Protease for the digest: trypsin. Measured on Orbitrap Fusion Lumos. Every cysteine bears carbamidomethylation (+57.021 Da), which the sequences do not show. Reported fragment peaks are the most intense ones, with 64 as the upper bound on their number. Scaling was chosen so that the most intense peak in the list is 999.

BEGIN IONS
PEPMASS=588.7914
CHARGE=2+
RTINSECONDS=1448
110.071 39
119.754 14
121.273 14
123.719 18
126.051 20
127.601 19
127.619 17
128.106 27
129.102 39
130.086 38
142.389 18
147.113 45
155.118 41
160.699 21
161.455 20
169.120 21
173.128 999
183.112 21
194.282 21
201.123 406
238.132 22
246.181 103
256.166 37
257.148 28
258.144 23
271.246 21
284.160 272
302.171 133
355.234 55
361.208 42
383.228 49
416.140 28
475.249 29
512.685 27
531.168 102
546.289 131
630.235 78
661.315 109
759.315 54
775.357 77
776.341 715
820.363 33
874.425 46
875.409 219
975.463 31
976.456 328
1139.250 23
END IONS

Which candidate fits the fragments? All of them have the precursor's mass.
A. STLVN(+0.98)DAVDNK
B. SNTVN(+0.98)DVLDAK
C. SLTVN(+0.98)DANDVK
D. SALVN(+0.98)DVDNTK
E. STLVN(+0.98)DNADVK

C, namely SLTVN(+0.98)DANDVK.

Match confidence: very strong, 99%
Explained peaks: 147.113 (y1) | 246.181 (y2) | 361.208 (y3) | 475.249 (y4) | 546.289 (y5) | 661.315 (y6) | 776.341 (y7) | 875.409 (y8) | 976.456 (y9) | 201.123 (b2) | 302.171 (b3) | 129.102 (y1-H2O) | 130.086 (y1-NH3) | 759.315 (y7-NH3) | 183.112 (b2-H2O) | 284.160 (b3-H2O) | 383.228 (b4-H2O) | 173.128 (a2) | 416.140 (internal N(+0.98)DAN)